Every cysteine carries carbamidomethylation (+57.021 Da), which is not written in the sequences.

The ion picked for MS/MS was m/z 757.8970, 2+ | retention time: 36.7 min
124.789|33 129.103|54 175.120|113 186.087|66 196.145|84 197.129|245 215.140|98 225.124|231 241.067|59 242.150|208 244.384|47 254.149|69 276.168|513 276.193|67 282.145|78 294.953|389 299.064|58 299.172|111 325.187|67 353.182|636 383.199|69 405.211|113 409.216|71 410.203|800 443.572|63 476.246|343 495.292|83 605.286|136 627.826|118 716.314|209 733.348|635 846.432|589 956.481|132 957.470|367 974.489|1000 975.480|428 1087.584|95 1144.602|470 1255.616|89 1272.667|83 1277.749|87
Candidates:
  QLQGIQIQEAETR at M+1, likely, 65%
  Q[Deamidated]LQGIQIQEAETR, unlikely, 20%
Either deamidation, or the instrument picked a heavier isotope.
Protein: Rab GTPase-binding effector protein 1 (RABEP1, Q15276) | Location: 542-554 | Organism: Homo sapiens | Observed mass: 1513.779 Da (M+1 peak)
Peak assignments, taking the likeliest candidate:
- 175.12: y1
- 186.09: internal QG
- 225.12: b2-NH3
- 242.15: b2
- 276.17: y2
- 299.17: internal LQG
- 353.18: b3-NH3
- 405.21: y3
- 409.22: b4-H2O
- 410.20: b4-NH3
- 476.25: y4
- 605.29: y5
- 627.83: y11-H2O^2
- 716.31: y6-NH3
- 733.35: y6
- 846.43: y7
- 956.48: y8-H2O
- 957.47: y8-NH3
- 974.49: y8
- 1087.58: y9
- 1144.60: y10
- 1255.62: y11-NH3
- 1272.67: y11

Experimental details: The sample under study is from Homo sapiens. Protease: trypsin. The spectra were recorded with HCD fragmentation.